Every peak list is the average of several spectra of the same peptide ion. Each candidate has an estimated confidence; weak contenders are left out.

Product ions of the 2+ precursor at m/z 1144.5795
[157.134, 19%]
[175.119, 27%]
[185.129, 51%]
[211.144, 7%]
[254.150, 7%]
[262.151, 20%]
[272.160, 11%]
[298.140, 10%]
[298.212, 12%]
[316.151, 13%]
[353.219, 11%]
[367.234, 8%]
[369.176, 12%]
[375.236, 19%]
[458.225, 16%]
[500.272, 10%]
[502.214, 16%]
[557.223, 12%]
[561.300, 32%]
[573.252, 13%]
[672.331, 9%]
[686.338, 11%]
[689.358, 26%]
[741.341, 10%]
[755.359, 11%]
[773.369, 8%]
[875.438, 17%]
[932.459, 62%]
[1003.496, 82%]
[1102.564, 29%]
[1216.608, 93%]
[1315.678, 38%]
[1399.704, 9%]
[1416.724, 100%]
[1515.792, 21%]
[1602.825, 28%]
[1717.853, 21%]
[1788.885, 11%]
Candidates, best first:
1. IALSDADSVTVNVAGWQGEISR (confidence 0.99)
Modifications: none | Explained intensity: 89% | Cleavages seen: 18 of 21 | Source protein: Chaperone protein HscA (hscA, P0A6Z1) | Species: Escherichia coli
Annotation:
* 175.119 = y1
* 262.151 = y2
* 375.236 = y3
* 561.300 = y5
* 689.358 = y6
* 875.438 = y7
* 932.459 = y8
* 1003.496 = y9
* 1102.564 = y10
* 1216.608 = y11
* 1315.678 = y12
* 1416.724 = y13
* 1515.792 = y14
* 1602.825 = y15
* 1717.853 = y16
* 1788.885 = y17
* 185.129 = b2
* 298.212 = b3
* 500.272 = b5
* 686.338 = b7
* 773.369 = b8
* 672.331 = y6-NH3
* 1399.704 = y13-NH3
* 367.234 = b4-H2O
* 755.359 = b8-H2O
* 157.134 = a2
* 254.150 = ALS-H2O internal
* 272.160 = ALS internal
* 298.140 = LSD-H2O internal
* 316.151 = LSD internal

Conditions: The biological source of the sample is Escherichia coli. Fragmentation method: HCD.